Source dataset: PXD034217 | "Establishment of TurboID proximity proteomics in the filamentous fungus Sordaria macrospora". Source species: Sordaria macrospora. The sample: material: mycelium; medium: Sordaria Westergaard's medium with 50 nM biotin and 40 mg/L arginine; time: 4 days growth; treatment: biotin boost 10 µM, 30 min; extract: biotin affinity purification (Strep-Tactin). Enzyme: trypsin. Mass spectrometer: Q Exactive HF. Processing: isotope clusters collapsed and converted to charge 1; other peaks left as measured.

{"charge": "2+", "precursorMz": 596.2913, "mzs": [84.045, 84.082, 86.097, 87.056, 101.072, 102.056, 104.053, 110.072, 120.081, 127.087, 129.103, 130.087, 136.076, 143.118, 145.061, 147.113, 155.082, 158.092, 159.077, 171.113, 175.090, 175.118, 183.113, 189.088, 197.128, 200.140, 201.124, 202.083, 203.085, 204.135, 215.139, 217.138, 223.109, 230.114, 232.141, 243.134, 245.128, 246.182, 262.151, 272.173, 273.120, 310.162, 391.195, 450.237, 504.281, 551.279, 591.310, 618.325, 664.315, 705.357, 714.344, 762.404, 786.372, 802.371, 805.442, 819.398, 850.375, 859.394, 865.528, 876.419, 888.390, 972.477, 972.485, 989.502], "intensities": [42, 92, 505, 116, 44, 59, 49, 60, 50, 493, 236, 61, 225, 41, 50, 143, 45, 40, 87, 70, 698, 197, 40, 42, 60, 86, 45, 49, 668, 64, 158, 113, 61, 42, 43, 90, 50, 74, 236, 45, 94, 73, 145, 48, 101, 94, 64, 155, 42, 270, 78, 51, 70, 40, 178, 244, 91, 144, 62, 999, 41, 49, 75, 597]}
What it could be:
- AMLGNSNLESR, 99%
Formula: C47H82N16O18S
Monoisotopic mass: 1190.5714 Da
Backbone bonds with an ion: 9 of 10
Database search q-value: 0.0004
Organism: Sordaria macrospora
Residues whose order the peaks leave open: A1-M2
Marked peaks: 84.05 = imm. E-H2O, 86.10 = imm. L/I, 87.06 = imm. N, 102.06 = imm. E, 104.05 = imm. M, 143.12 = internal-LG-CO, 158.09 = y1-NH3, 171.11 = internal-LG, 175.09 = a2, 175.12 = y1, 202.08 = internal-NS, 203.09 = b2, 215.14 = internal-LE-CO, 243.13 = internal-LE, 245.13 = y2-NH3, 262.15 = y2, 391.20 = y3, 504.28 = y4, 618.33 = y5, 705.36 = y6, 802.37 = y7-NH3, 819.40 = y7, 859.39 = y8-NH3, 876.42 = y8, 972.48 = y9-NH3, 989.50 = y9